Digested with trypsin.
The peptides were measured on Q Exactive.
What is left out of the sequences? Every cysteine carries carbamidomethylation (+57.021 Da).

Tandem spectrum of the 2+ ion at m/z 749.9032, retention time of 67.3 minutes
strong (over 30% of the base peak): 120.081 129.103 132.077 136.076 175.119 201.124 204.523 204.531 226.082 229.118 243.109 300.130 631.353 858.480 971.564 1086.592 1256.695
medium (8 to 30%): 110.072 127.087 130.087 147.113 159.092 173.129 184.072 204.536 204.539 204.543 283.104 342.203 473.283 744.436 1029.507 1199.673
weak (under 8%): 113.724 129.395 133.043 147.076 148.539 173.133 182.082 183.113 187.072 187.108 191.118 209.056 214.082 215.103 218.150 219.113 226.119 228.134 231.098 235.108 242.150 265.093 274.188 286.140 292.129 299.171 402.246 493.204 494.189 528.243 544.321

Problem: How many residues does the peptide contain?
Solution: Residues: 14.

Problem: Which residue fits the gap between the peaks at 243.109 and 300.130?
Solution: Measured gap 57.021 versus residue mass 57.021: a match to glycine (G).

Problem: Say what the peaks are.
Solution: y1 +R (175.12); y2 +V (274.19); y3 +Q (402.25); y4 +A (473.28); y5 +A (544.32); y6 +S (631.35); y7 +L (744.44); y8 +N (858.48); y9 +L (971.56); y10 +D (1086.59); y11 +L (1199.67); y12 +G (1256.70); b2 +NQ (243.11); b3 +G (300.13); b5 +LD (528.24); b2-NH3 (226.08); b3-NH3 (283.10); int LS-CO (173.13); int LS-H2O (183.11); int LS (201.12); int LN (228.13); int LD (229.12); int GLD (286.14); int QGL (299.17); int LDL (342.20)

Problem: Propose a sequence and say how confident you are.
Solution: NQGLDLNLSAAQVR
Match confidence: 99%

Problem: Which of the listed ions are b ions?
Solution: b2, b3 and b5.